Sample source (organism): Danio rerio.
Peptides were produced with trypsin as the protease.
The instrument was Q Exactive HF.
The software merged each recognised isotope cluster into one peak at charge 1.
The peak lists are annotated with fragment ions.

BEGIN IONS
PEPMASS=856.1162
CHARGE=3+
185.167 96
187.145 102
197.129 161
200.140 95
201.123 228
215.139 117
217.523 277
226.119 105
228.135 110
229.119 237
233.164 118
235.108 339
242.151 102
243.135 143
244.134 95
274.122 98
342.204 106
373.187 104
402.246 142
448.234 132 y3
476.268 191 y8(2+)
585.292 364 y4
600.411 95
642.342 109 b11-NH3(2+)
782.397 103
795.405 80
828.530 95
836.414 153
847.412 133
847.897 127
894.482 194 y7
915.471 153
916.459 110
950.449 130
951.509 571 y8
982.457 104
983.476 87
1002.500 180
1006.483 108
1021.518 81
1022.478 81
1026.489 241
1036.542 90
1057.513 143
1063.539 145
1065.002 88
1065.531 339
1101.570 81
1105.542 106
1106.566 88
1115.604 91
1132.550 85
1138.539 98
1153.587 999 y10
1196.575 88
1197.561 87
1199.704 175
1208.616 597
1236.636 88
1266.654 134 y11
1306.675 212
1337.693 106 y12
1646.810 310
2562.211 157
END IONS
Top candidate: QQLFNKLEDLAISDGPLVHWSR (90%)
Modifications: none; Calculated monoisotopic mass: 2565.3340 Da; Bond coverage: 7 of 21; Protein: Alpha-2 macroglobulin-like protein (a2m2e, B8QSI4); Protein's organism: Danio rerio; Neutral mass: 2565.327 Da; Residues whose order the peaks leave open: Q1-L10, S13-D14, P16-V18, W20-R22